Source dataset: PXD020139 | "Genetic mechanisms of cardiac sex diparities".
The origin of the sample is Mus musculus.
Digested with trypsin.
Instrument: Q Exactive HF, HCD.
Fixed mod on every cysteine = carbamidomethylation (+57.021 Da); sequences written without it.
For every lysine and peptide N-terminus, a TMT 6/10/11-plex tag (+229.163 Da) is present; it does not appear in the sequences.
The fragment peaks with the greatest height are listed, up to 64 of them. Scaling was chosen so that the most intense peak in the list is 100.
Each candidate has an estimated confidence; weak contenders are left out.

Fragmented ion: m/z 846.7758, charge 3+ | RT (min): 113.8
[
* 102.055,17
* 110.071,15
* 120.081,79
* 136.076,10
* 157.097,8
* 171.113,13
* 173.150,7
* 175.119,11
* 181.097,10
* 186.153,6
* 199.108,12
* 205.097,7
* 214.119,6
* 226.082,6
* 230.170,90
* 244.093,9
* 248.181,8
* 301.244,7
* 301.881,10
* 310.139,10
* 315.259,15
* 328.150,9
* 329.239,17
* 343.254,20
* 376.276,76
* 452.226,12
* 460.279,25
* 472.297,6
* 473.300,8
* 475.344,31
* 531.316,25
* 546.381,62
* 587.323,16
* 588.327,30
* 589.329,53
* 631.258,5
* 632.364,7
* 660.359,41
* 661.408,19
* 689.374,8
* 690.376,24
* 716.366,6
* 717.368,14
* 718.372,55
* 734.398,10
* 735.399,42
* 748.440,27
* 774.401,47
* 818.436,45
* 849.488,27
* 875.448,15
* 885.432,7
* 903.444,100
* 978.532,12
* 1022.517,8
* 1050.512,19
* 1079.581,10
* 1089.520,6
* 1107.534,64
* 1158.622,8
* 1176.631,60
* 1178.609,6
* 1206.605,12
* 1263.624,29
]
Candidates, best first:
  VMAENEFGVGVPTETSDAVK (0.99)
Modifications: only the fixed ones | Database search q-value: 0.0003 | Protein: Titin (Ttn, A2ASS6) | Taxon: Mus musculus | Measured neutral mass: 2537.306 Da
Fragment annotation:
903.444 → b6
230.170 → whole tag
120.081 → imm. F
376.276 → y1
1107.534 → b8
546.381 → y3
1176.631 → y9
774.401 → b5
818.436 → y14 2+
660.359 → b4
475.344 → y2
1263.624 → b10
849.488 → y6
748.440 → y5
460.279 → b2
531.316 → b3
661.408 → y4
1050.512 → b7
102.055 → imm. E
329.239 → b1
875.448 → a6
171.113 → int. AV
1206.605 → b9
199.108 → int. PT
978.532 → y7
310.139 → int. PTE-H2O
1079.581 → y8
181.097 → int. PT-H2O
328.150 → int. PTE
244.093 → int. EN
157.097 → int. GV
1022.517 → a7
1158.622 → y9-H2O
632.364 → a4
885.432 → b6-H2O
205.097 → int. FG
301.244 → a1
214.119 → int. GVG
1178.609 → a9
226.082 → int. EN-H2O
1089.520 → b8-H2O
631.258 → int. PTETSD